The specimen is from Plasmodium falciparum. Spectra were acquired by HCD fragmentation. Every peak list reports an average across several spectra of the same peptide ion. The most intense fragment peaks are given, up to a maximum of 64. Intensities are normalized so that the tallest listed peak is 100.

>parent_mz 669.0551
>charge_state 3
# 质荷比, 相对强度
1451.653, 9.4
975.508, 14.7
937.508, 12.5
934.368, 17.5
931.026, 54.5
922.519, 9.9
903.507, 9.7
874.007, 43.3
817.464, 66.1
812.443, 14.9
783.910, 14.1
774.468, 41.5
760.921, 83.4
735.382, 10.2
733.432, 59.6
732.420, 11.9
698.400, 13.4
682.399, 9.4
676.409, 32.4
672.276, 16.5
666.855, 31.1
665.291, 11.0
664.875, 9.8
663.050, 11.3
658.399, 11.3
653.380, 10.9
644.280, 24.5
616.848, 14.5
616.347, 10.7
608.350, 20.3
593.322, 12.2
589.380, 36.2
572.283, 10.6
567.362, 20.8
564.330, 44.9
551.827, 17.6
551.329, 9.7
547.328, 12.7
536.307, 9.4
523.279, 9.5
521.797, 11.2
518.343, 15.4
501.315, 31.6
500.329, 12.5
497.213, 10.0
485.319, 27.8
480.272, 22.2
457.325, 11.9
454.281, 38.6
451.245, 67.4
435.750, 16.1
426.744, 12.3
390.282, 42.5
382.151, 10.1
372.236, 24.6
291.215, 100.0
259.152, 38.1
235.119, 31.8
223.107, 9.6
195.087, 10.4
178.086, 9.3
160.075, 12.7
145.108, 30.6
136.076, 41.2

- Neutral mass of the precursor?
  By the relation M = (m/z − 1.00728) × 3, M is 2004.143 Da.

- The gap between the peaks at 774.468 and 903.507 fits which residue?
  A difference of 129.039 is observed; it matches glutamate (E), residue mass 129.043.

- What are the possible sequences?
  {"[+144.1021]-NILGGTVFREPIIC[+57.0215]K[+144.1021]": "99%"}

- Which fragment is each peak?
  291.215 → y1
451.245 → y2
564.330 → y3
774.468 → y5
903.507 → y6
653.380 → y9^2+
760.921 → y12^2+
817.464 → y13^2+
874.007 → y14^2+
259.152 → b1
372.236 → b2
485.319 → b3
551.827 → b9^2+
616.347 → b10^2+
664.875 → b11^2+
521.797 → y7-17^2+
682.399 → b6-18
457.325 → a3
663.050 → parent-18^3+
145.108 → cleaved tag
616.848 → b10^2+ 13C

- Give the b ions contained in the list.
  b1, b2, b3, b9, b10 and b11.

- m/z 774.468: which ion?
  Assignment for m/z 774.468: y5, i.e. the last 5 residues (PIICK), charge 1+.

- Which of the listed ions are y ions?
  y1, y2, y3, y5, y6, y9, y12, y13 and y14.